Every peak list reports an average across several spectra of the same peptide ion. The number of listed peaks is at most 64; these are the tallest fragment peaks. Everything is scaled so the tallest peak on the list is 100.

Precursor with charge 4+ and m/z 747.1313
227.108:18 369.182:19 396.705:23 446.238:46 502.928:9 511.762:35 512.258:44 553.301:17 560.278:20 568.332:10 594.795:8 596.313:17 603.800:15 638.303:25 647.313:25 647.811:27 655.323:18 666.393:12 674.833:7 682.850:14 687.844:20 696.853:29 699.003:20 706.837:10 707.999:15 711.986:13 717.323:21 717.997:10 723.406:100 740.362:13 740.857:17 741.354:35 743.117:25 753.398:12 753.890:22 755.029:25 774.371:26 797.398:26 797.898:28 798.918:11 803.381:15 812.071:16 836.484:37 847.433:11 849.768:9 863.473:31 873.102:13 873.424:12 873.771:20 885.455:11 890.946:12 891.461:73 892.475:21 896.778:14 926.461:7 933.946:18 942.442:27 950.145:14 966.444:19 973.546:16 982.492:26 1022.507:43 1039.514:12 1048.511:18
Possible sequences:
  HATRPQTVMPSSVLSSDSMHIGLLAAAAH [99%]
PTMs: none; Calculated monoisotopic mass: 2984.4960 Da; Intensity explained: 75%; Backbone bonds with an ion: 19 of 28; Residues whose order the peaks leave open: T3-T7, S15-D17, S18-M19, L24-A25, A28-H29
Identified fragments: 227.108 y2 +AH | 369.182 y4 +AA | 553.301 y6 +LA | 666.393 y7 +L | 723.406 y8 +G | 836.484 y9 +I | 973.546 y10 +H | 596.313 y12^2+ +SM | 740.857 y15^2+ +SSD | 797.398 y16^2+ +L | 933.946 y19^2+ +SSV | 982.492 y20^2+ +P | 655.323 y20^3+ | 699.003 y21^3+ +M | 926.461 y27^3+ | 950.145 y28^3+ +A | 396.705 b7^2+ | 891.461 b8 +V | 446.238 b8^2+ | 1022.507 b9 +M | 511.762 b9^2+ | 560.278 b10^2+ +P | 603.800 b11^2+ +S | 647.313 b12^2+ +S | 696.853 b13^2+ +V | 753.398 b14^2+ +L | 717.323 b20^3+ | 755.029 b21^3+ +I | 873.102 b25^3+ | 896.778 b26^3+ +A | 594.795 b11-H2O^2+ | 638.303 b12-H2O^2+ | 687.844 b13-H2O^2+ | 863.473 a8 | 512.258 b9^2+ isotope | 647.811 b12^2+ isotope | 753.890 b14^2+ isotope | 797.898 y16^2+ isotope | 873.424 b25^3+ isotope | 873.771 b25^3+ 2nd isotope | 892.475 b8 isotope

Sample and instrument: The sample originates from Zea mays. The data were collected using CID fragmentation.